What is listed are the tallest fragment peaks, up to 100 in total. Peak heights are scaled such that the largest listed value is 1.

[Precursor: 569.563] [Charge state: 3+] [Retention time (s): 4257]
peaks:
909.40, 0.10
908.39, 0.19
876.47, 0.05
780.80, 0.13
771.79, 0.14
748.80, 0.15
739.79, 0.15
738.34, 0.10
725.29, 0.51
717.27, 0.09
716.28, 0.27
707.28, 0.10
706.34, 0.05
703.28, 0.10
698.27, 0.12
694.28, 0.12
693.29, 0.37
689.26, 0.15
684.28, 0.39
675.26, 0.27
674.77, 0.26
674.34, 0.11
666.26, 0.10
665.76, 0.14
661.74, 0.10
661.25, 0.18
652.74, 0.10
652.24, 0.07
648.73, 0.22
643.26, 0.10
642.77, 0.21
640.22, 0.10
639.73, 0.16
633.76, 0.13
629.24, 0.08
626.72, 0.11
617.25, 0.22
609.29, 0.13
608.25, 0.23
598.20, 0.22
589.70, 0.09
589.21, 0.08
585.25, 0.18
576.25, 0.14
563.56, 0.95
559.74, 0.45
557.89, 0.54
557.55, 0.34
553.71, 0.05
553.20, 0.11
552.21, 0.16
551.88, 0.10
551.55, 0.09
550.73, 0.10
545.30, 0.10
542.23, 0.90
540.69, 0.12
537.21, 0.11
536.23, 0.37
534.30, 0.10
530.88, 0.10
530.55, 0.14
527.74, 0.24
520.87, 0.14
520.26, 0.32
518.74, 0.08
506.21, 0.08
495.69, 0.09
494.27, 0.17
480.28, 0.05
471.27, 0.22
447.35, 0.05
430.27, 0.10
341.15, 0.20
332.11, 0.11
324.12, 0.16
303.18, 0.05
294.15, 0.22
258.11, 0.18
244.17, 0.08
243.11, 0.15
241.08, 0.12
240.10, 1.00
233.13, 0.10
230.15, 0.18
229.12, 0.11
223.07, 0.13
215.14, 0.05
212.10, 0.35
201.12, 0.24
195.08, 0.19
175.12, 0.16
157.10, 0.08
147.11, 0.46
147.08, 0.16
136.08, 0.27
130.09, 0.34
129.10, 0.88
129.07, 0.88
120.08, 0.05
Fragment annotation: no assignments
Best match: unidentified

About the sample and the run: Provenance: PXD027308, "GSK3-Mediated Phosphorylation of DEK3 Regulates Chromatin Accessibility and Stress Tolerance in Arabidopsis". Origin (species): Arabidopsis thaliana. Recorded for this sample: material: seedling nuclei; time: 10 days old; genotype: DEK3 T313D-GFP (phospho-mimic); treatment: GFP immunoprecipitation; extract: anti-GFP pull-down of cross-linked nuclear extract. The proteins were cleaved with trypsin. MS instrument: Q Exactive | fragmentation: HCD.